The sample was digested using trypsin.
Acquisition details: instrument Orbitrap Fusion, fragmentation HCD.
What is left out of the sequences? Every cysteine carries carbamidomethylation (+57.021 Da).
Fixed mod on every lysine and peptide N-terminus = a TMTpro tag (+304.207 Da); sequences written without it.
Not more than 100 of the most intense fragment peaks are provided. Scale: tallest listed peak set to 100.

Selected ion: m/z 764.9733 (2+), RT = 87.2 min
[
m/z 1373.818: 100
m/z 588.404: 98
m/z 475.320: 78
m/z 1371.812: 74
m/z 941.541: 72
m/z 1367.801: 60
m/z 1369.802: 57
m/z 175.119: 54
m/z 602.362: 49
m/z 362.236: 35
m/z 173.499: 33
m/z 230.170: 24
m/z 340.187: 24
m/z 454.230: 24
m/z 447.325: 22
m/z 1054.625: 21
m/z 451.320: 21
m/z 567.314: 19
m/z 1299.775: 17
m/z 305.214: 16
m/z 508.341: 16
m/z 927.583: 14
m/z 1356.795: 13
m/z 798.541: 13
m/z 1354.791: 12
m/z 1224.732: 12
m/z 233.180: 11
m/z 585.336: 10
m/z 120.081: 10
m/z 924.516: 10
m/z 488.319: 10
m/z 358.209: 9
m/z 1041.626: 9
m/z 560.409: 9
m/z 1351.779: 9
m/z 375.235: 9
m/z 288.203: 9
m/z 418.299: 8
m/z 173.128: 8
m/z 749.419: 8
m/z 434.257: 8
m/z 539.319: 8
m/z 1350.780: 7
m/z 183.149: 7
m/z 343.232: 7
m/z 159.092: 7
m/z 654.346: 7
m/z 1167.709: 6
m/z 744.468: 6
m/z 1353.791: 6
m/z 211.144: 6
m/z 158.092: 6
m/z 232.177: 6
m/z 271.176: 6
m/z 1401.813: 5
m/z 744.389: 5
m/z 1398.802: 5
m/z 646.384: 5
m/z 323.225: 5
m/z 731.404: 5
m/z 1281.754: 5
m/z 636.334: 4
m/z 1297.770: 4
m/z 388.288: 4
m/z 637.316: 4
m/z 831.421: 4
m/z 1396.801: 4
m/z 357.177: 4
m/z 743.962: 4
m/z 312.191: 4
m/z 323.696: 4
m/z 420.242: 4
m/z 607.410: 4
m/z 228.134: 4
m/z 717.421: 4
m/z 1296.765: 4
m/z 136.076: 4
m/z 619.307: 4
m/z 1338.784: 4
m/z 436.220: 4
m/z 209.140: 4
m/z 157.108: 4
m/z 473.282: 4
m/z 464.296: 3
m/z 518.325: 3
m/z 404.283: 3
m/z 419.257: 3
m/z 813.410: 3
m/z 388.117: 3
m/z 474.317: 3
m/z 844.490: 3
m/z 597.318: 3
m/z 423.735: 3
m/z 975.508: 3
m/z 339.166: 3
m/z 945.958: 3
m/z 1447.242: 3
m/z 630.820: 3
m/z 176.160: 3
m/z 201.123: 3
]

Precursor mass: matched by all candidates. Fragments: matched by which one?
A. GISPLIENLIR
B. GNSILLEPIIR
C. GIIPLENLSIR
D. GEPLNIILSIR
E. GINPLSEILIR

C - GIIPLENLSIR. Matches (b and y ions) = 6 for A, 4 for B, 16 for C, 7 for D and 6 for E.

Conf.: 99%
Identified fragments:
  588.404 b3
  475.320 b2
  941.541 y8
  175.119 y1
  602.362 y5
  362.236 b1
  340.187 internal-PLE
  454.230 internal-PLEN
  447.325 a2
  1054.625 y9
  567.314 internal-PLENL
  305.214 tag ion
  927.583 b6
  798.541 b5
  585.336 y5-NH3
  924.516 y8-NH3
  488.319 y4
  358.209 y3-NH3
  1041.626 b7
  560.409 a3
  375.235 y3
  288.203 y2
  173.128 internal-LS-CO
  183.149 internal-IP-CO
  654.346 internal-PLENLS
  1167.709 y10
  211.144 internal-IP
  158.092 y1-NH3
  271.176 y2-NH3
  731.404 y6
  357.177 internal-LEN
  228.134 internal-NL
  157.108 y1-H2O
  844.490 y7
  339.166 internal-LEN-H2O
  201.123 internal-LS